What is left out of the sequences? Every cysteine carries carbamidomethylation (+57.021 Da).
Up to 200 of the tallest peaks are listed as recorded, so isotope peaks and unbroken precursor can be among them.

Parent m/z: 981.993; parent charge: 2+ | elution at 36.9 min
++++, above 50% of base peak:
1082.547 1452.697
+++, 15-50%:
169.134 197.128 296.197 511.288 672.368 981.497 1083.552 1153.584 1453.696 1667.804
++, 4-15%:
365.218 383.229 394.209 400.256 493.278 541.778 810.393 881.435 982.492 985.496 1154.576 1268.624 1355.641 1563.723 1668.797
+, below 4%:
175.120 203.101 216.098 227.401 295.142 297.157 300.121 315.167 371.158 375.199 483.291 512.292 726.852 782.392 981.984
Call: PVVSQPSDAPPSEPTVAER
Reliability: very high
Modifications: none; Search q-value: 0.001; Source protein: Uncharacterized protein (MXAN_5798, Q1D088)
Fragment matches: 169.134 -> a2 | 175.120 -> y1 | 197.128 -> b2 | 216.098 -> internal-SQ | 296.197 -> b3 | 297.157 -> internal-VSQ-H2O | 300.121 -> internal-PSD | 315.167 -> internal-VSQ | 365.218 -> b4-H2O | 371.158 -> internal-PSDA | 375.199 -> y3 | 383.229 -> b4 | 483.291 -> a5 | 493.278 -> b5-H2O | 511.288 -> b5 | 512.292 -> b5+i | 541.778 -> y10(2+) | 672.368 -> y6 | 726.852 -> y14(2+) | 810.393 -> b8 | 881.435 -> b9 | 985.496 -> y9 | 1082.547 -> y10 | 1083.552 -> y10+i | 1153.584 -> y11 | 1355.641 -> y13 | 1452.697 -> y14 | 1453.696 -> y14+i | 1563.723 -> y15-NH3

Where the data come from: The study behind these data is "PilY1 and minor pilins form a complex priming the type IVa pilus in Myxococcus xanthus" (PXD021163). The origin of the sample is Myxococcus xanthus DK 1622. The sample: strain: DK1622 derivative. Cleaved with trypsin. Mass spectrometer: Q Exactive.